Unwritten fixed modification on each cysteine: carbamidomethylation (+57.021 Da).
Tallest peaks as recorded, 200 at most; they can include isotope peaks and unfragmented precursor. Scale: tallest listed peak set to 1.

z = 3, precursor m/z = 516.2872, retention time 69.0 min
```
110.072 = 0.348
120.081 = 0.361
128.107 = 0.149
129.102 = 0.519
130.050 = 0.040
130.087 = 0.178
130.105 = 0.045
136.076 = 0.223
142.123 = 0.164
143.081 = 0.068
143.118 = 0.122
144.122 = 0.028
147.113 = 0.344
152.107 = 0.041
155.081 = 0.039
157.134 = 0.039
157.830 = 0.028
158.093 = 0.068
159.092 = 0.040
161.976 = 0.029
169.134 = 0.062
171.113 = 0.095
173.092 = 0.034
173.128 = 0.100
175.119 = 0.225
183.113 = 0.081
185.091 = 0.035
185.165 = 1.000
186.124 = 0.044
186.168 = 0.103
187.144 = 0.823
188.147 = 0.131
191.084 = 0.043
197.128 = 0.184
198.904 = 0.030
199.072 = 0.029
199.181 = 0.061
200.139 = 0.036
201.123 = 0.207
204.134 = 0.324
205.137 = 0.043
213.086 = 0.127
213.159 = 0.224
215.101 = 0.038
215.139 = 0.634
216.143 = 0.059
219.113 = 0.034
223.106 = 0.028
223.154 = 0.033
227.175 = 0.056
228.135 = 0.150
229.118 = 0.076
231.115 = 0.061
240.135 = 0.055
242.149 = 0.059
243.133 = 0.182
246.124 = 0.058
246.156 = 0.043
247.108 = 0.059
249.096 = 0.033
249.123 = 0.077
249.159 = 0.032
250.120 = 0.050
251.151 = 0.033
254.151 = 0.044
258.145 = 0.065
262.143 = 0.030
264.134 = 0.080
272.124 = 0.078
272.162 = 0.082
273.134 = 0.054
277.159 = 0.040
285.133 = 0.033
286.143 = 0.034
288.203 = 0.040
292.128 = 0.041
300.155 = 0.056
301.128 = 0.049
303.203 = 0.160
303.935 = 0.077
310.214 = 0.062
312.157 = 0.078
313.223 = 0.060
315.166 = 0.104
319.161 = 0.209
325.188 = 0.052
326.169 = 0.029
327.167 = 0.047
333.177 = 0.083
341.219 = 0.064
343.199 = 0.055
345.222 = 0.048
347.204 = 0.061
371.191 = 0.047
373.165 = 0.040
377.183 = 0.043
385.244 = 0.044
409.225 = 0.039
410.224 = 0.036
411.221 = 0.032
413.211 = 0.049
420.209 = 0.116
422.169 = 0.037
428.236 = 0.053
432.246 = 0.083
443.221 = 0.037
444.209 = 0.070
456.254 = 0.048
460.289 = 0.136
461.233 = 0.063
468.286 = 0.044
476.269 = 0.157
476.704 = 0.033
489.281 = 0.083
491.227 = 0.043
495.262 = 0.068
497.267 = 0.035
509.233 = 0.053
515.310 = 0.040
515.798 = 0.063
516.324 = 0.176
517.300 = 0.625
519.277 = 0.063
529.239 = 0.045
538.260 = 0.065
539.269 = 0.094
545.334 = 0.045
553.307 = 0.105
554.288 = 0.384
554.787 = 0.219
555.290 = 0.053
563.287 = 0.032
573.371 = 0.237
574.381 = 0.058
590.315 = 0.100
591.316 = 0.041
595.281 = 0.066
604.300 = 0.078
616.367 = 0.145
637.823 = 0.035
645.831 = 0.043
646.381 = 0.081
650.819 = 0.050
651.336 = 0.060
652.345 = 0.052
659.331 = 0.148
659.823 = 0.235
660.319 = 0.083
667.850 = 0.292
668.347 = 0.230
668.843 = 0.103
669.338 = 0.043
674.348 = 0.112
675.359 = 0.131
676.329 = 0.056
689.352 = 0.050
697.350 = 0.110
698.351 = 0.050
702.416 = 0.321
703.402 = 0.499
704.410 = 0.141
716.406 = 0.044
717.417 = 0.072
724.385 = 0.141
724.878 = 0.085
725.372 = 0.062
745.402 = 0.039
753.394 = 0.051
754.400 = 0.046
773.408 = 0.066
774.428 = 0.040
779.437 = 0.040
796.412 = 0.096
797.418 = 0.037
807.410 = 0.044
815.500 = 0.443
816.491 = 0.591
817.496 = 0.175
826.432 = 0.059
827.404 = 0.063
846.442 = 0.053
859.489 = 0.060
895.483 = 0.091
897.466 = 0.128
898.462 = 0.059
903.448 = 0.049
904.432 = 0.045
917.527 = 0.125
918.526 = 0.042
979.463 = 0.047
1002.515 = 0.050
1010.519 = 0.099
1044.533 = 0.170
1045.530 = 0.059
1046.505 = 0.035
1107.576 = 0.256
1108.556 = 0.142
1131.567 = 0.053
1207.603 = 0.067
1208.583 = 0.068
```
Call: VLGGLPDVVTIQEGK with a sodium ion in place of a proton (+21.982 Da) (unlocalised) [90%]
Protein match: Myomesin-1 (Myom1, Q62234); Position in protein: 1556-1570; Measured neutral mass: 1545.840 Da
Assigned peaks:
y1-H2O: 129.102
y1-NH3: 130.087
y1-H2O M+1: 130.105
y1: 147.113
a2: 185.165
y2-H2O: 186.124
a2 M+1: 186.168
y2: 204.134
y2 M+1: 205.137
b2: 213.159
int. LGG: 228.135
y3-H2O: 315.166
int. GGLP: 325.188
y3: 333.177
int. LGGL: 341.219
int. TIQ: 343.199
int. IQE: 371.191
y4-H2O: 443.221
y4-NH3: 444.209
y4: 461.233
y10++: 554.288
y10++ M+1: 554.787
y10++ M+2: 555.290
y13-NH3++: 659.331
y13++: 667.850
y13++ M+1: 668.347
y13++ M+2: 668.843
b7: 674.348
y6: 675.359
y14++: 724.385
b8: 773.408
y7: 774.428
y9: 1010.519
y10: 1107.576

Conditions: The sample comes from Mus musculus. The study examines brain proteome changes in a creatine transporter (Slc6a8) knockout mouse model of creatine transporter deficiency and the effect of intranasal dodecyl creatine ester treatment. Label-free proteomics was done on cortex, hippocampus, cerebellum, brain stem and muscle from wild-type, vehicle-treated knockout and treated knockout mice (8 per group). This run set holds vehicle-treated knockout and wild-type mice. Cleaved with trypsin. Peptides were fragmented with HCD and the spectra were recorded on Q Exactive HF.